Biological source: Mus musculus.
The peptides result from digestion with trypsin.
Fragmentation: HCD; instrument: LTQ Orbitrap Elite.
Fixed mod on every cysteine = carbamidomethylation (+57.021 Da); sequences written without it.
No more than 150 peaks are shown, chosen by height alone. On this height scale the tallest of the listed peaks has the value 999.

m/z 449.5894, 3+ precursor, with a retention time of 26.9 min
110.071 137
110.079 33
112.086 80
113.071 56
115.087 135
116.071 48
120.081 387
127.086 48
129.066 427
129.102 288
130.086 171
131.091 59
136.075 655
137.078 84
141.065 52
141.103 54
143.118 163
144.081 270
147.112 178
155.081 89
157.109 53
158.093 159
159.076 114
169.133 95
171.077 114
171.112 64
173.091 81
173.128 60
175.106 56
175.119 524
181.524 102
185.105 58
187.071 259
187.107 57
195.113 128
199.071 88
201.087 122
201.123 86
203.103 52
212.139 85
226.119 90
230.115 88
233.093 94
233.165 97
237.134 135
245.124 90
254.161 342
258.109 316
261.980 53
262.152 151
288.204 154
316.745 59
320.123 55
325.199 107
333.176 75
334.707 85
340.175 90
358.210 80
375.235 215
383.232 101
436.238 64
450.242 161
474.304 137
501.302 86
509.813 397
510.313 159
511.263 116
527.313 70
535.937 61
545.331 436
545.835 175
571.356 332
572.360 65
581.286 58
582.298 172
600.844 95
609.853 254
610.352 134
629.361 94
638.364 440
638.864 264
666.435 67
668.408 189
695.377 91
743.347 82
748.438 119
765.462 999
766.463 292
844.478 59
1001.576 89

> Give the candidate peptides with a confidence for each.
AGEAPRPPPVLSR (99%)

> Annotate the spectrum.
ion	m/z
y(1)	175.119
y(2)	262.152
y(3)	375.235
y(4)	474.304
y(5)	571.356
y(6)	668.408
y(6) 2+	334.707
y(7)	765.462
y(7) 2+	383.232
y(9) 2+	509.813
y(10) 2+	545.331
y(11) 2+	609.853
y(12) 2+	638.364
b(2)	129.066
b(3)	258.109
b(6)	582.298
b(7) 2+	340.175
y(1)-H2O	157.109
y(1)-NH3	158.093
y(2)-NH3	245.124
y(3)-NH3	358.210
y(7)-NH3	748.438
y(9)-NH3	1001.576
y(9)-NH3 2+	501.302
y(11)-H2O 2+	600.844
y(12)-H2O 2+	629.361
a(3)	230.115
GE-CO internal	159.076
EA-CO internal	173.091
LS-CO internal	173.128
GE internal	187.071
PP internal	195.113
EA internal	201.087
LS internal	201.123
PR internal	254.161
APR internal	325.199
immonium R-NH3	112.086
y(9) 2+ isotope	510.313
y(10) 2+ isotope	545.835
y(5) isotope	572.360
y(11) 2+ isotope	610.352
y(12) 2+ isotope	638.864
y(7) isotope	766.463

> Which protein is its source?
Latent-transforming growth factor beta-binding protein 2 (Ltbp2, O08999), residues 518 to 530.

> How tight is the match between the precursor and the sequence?
Since the calculated m/z is 449.5895, the error works out to -0.2 ppm.